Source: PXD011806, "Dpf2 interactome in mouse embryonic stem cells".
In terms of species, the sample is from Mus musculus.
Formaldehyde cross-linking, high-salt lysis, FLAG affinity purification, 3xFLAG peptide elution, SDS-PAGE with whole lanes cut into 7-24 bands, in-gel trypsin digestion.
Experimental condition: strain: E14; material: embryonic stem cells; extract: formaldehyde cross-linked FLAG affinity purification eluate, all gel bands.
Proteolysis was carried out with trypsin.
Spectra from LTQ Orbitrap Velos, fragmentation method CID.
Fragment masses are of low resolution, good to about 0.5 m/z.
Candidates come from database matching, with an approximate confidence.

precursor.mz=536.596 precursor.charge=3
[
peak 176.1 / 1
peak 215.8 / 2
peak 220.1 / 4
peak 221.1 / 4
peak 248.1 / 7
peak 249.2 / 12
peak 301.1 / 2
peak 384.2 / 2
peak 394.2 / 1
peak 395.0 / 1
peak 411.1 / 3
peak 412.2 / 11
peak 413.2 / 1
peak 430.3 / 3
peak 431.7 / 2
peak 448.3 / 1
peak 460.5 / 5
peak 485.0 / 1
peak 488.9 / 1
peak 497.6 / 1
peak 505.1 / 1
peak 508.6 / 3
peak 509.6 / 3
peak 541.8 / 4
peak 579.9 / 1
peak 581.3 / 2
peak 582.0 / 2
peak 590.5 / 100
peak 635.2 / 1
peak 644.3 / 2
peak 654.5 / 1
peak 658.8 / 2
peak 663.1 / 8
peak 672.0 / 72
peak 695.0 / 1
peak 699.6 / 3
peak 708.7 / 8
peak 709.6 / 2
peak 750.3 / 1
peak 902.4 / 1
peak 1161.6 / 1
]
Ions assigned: 430.3 -> y3 +RVR | 431.7 -> y7^2+ | 460.5 -> y8^2+ +G | 541.8 -> y9^2+ +Y | 590.5 -> y10^2+ +P | 672.0 -> y11^2+ +Y | 248.1 -> b2-18 | 249.2 -> b2-17 | 411.1 -> b3-18 | 412.2 -> b3-17 or y3-18
Candidate sequences:
1. QHYPYGGPYDRVR (prob. 99%)
Mods: none
Molecular formula: C73H102N22O20
Source protein: AT-rich interactive domain-containing protein 1A (Arid1a, A2BH40)
Location: 1278-1290
Order taken from the database: Q1-H2, G7-D10, R11-R13